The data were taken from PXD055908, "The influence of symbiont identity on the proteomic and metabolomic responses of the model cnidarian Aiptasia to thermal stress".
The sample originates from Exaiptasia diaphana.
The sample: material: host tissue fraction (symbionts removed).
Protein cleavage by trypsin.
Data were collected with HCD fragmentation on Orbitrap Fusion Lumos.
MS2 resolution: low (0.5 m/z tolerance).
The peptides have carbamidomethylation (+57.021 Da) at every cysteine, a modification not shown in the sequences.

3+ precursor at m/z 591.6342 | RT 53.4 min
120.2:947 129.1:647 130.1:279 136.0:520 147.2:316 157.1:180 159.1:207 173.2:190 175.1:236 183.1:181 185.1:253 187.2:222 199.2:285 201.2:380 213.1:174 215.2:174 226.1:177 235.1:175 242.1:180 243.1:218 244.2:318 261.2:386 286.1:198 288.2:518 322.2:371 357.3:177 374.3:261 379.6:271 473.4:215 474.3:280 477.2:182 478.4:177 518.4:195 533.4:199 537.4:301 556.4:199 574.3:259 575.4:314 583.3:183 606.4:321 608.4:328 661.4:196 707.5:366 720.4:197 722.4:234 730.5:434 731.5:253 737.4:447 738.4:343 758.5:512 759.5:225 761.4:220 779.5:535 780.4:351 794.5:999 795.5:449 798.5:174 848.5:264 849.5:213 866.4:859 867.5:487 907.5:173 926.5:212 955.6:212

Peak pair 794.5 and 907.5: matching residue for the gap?
Peak-to-peak difference 113.0; matches leucine or isoleucine (L/I), residue mass 113.1.

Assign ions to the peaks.
120.2,immonium F
129.1,y1-H2O
147.2,y1
215.2,a2
226.1,b2-NH3
243.1,b2 or y2-H2O
261.2,y2
357.3,y3-NH3
374.3,y3
473.4,y4
537.4,b4
583.3,y10++
608.4,b5
707.5,y6
720.4,b6-NH3
737.4,b6
794.5,y7
795.5,y7 isotope
848.5,b7-H2O
866.4,b7
867.5,b7 isotope
907.5,y8

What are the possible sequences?
KNFFAEEISSM(ox)VLNK - 99%

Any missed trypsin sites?
1, after K1.

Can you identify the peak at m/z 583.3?
That peak, m/z 583.3, is y10++: the last 10 residues (EEISSMVLNK), charge 2+.